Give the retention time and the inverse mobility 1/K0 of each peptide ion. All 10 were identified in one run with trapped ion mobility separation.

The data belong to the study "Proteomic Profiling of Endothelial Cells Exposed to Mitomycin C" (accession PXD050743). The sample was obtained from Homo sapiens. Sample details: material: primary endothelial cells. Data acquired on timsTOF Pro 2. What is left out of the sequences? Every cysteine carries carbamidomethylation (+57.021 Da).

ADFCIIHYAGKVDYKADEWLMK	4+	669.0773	47.8	0.917
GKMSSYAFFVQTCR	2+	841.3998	31.9	1.061
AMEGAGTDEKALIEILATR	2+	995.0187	51.3	1.212
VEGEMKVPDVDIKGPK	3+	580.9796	25.2	0.866
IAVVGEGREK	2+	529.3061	9.2	0.901
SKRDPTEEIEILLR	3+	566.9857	41.1	0.807
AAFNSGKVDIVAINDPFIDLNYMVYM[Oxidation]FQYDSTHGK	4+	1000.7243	62.6	1.161
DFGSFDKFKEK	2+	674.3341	21.5	0.988
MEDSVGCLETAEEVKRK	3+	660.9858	17.5	0.882
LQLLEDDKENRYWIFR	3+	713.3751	47.2	0.917